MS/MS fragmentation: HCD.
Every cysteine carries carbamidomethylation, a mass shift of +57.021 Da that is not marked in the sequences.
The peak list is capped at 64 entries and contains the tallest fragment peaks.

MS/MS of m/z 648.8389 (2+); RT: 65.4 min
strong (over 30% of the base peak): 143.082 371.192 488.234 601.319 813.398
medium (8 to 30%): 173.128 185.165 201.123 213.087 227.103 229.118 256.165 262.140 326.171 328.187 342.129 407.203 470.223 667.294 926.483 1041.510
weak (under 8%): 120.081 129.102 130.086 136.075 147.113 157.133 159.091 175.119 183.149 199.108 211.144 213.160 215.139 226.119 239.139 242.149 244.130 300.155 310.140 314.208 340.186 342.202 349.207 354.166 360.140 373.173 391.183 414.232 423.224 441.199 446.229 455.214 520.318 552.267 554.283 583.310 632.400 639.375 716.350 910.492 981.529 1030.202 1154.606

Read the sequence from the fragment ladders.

Precursor m/z 648.8389, charge 2+, neutral mass 1295.663 Da.

y ladder from the C-terminus, baseline water + proton = 19.018:
y1 147.113: +128.095 = K
y2 262.140: +115.027 = D
y3 391.183: +129.043 = E
y4 488.234: +97.051 = P
y5 601.319: +113.085 = L/I
y6 716.350: +115.031 = D
y7 813.398: +97.048 = P
y8 926.483: +113.085 = L/I
y9 1041.510: +115.027 = D
Subtract the last y ion from the whole peptide (MH+): 255.16 = tentatively R + V, order unknown

b ladder, read from the N-terminal end, beginning with a proton (1.007):
b? 143.082: +142.075 = a gap consistent with A + A
b? 256.165: +113.083 = L/I
b? 371.192: +115.027 = D

From these steps alone: (142.075 Da)LDLPDLPEDK. L is written for L/I.

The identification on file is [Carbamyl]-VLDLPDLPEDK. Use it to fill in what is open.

142.075: [Carbamyl]-V, 142.074 by calculation
Peptide mass: 1295.661 Da (calculated).

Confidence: 0.99
Ion assignments:
129.102 → y1-H2O
130.086 → y1-NH3
143.082 → b1
147.113 → y1
183.149 → internal LP-CO
199.108 → internal PE-CO
201.123 → internal LD-CO
211.144 → internal LP
213.087 → internal PD
227.103 → internal PE
229.118 → internal LD
244.130 → y2-H2O
256.165 → b2
262.140 → y2
326.171 → internal DLP
340.186 → internal LPE
342.129 → internal PED
342.202 → internal LDL
371.192 → b3
373.173 → y3-H2O
391.183 → y3
407.203 → y7++
423.224 → internal PDLP
441.199 → internal DLPD
455.214 → internal DLPE
470.223 → y4-H2O
488.234 → y4
552.267 → internal PDLPE
583.310 → y5-H2O
601.319 → y5
667.294 → internal PDLPED
716.350 → y6
813.398 → y7
926.483 → y8
1041.510 → y9